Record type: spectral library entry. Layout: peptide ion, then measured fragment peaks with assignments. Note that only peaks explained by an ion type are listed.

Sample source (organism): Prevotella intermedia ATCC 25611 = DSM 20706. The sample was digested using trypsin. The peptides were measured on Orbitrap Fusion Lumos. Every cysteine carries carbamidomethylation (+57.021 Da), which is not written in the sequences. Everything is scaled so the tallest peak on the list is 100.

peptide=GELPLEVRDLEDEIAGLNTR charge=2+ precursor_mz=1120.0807
- 171.112 / 17 (int(GL))
- 175.119 / 29 (y1)
- 187.071 / 23 (b2)
- 216.098 / 23 (int(NT))
- 300.155 / 21 (b3)
- 340.187 / 17 (int(ELP))
- 373.183 / 16 (y3-NH3)
- 390.207 / 10 (y3)
- 560.316 / 28 (y5)
- 631.352 / 15 (y6)
- 744.436 / 23 (y7)
- 800.918 / 53 (y14^2)
- 873.475 / 100 (y8)
- 962.000 / 11 (y17-NH3^2)
- 970.502 / 20 (y17^2)
- 988.504 / 18 (y9)
- 1009.528 / 19 (b9)
- 1018.540 / 10 (y18-NH3^2)
- 1027.048 / 76 (y18^2)
- 1111.083 / 22 (precursor-H2O^2)
- 1111.569 / 55 (precursor-NH3^2)
- 1117.551 / 11 (y10)
- 1230.627 / 35 (y11)
- 1251.654 / 17 (b11)
- 1328.640 / 10 (y12-NH3)
- 1345.657 / 25 (y12)
- 1366.683 / 70 (b12)
- 1484.741 / 15 (y13-NH3)
- 1495.724 / 25 (b13)
- 1583.804 / 13 (y14-NH3)
- 1922.977 / 10 (y17-NH3)
Match probability: 0.99

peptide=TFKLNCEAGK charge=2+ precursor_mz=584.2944
- 84.080 / 12 (immonium K-NH3)
- 86.096 / 6 (immonium L/I)
- 101.107 / 3 (immonium K)
- 120.080 / 10 (immonium F)
- 129.102 / 100 (y1-H2O)
- 130.086 / 6 (y1-NH3)
- 133.043 / 2 (immonium C(cam))
- 147.112 / 14 (y1)
- 186.123 / 5 (y2-H2O)
- 204.134 / 20 (y2)
- 221.128 / 87 (a2)
- 249.123 / 15 (b2)
- 275.080 / 5 (int(NC))
- 275.171 / 21 (y3)
- 290.080 / 4 (int(CE))
- 361.118 / 3 (int(CEA))
- 377.218 / 3 (b3)
- 386.203 / 5 (y4-H2O)
- 388.163 / 3 (int(LNC))
- 404.123 / 5 (int(NCE))
- 404.215 / 5 (y4)
- 451.724 / 7 (y8-NH3^2)
- 460.237 / 44 (y8^2)
- 472.292 / 5 (b4-H2O)
- 475.159 / 5 (int(NCEA))
- 490.302 / 11 (b4)
- 517.209 / 3 (int(LNCE))
- 533.771 / 7 (y9^2)
- 534.273 / 9 (y9^2 isotope)
- 564.244 / 10 (y5)
- 575.289 / 4 (precursor-H2O^2)
- 604.347 / 2 (b5)
- 661.261 / 4 (y6-NH3)
- 678.287 / 35 (y6)
- 773.360 / 4 (y7-H2O)
- 791.371 / 57 (y7)
- 901.456 / 2 (y8-H2O)
- 902.448 / 3 (y8-NH3)
- 919.464 / 44 (y8)
- 1066.528 / 2 (y9)
Match probability: 0.99

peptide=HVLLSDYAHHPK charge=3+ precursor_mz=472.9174
- 110.071 / 100 (immonium H)
- 129.102 / 82 (y1-H2O)
- 130.086 / 21 (y1-NH3)
- 136.075 / 64 (immonium Y)
- 147.113 / 38 (y1)
- 209.139 / 59 (a2)
- 226.155 / 13 (y2-H2O)
- 237.134 / 50 (b2)
- 244.165 / 45 (y2)
- 332.208 / 22 (b3-H2O)
- 346.162 / 17 (int(AHH))
- 350.219 / 25 (b3)
- 376.695 / 12 (y6^2)
- 381.224 / 13 (y3)
- 463.302 / 14 (b4)
- 518.284 / 15 (y4)
- 534.268 / 9 (y9^2)
- 589.319 / 16 (y5)
- 665.361 / 27 (b6)
- 752.378 / 10 (y6)
- 899.458 / 12 (b8)
- 954.441 / 13 (y8)
- 1036.515 / 8 (b9)
Match probability: 0.99

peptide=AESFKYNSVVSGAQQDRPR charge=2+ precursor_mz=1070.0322
- 157.107 / 5 (y1-H2O)
- 175.118 / 9 (y1)
- 201.087 / 12 (b2)
- 254.161 / 7 (y2-H2O)
- 270.107 / 8 (b3-H2O)
- 272.171 / 33 (y2)
- 276.170 / 10 (int(FK))
- 288.118 / 16 (b3)
- 407.193 / 8 (a4)
- 411.246 / 12 (y3-NH3)
- 417.176 / 10 (b4-H2O)
- 428.272 / 77 (y3)
- 435.185 / 7 (b4)
- 526.271 / 7 (y4-NH3)
- 708.335 / 10 (b6-H2O)
- 726.340 / 14 (b6)
- 788.892 / 10 (y14^2)
- 840.391 / 7 (b7)
- 852.940 / 9 (y15^2)
- 926.474 / 9 (y16^2)
- 961.479 / 9 (y17-NH3^2)
- 969.992 / 34 (y17^2)
- 997.477 / 21 (y9-NH3)
- 1014.505 / 14 (y9)
- 1026.491 / 8 (b9)
- 1061.025 / 30 (precursor-H2O^2)
- 1061.520 / 100 (precursor-NH3^2)
- 1113.572 / 14 (y10)
- 1125.555 / 8 (b10)
- 1282.641 / 15 (y12-NH3)
- 1396.693 / 21 (y13-NH3)
- 1413.719 / 9 (y13)
- 1559.753 / 25 (y14-NH3)
- 1711.784 / 26 (b16)
Match probability: 0.99